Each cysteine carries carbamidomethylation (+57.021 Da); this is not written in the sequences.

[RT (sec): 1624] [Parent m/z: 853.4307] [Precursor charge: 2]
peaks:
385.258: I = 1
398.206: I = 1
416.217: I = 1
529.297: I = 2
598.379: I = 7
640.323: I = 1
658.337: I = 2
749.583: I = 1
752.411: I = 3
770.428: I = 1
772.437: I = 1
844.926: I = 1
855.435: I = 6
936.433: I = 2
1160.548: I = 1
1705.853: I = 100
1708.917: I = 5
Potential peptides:
1. SQVTLEYDGN[Deamidated]GRPLR: very likely
Bond coverage: 6 of 14; From protein: Methionine adenosyltransferase (metK, A0A0H3C5U2); Protein positions: 182-196; Organism: Caulobacter vibrioides
What each peak is: 385.258: y3, 398.206: b4-18, 416.217: b4, 529.297: b5, 598.379: y5, 640.323: b6-18, 658.337: b6, 770.428: y7, 844.926: parent-17(2+), 936.433: b8, 1160.548: y10-17, 1705.853: parent

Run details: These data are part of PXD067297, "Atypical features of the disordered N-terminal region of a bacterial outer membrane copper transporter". Taxon: Caulobacter vibrioides NA1000. The sample: strain: NA1000; medium: PYE. The proteins underwent trypsin digestion. The mass spectrometer used for acquisition was timsTOF Pro.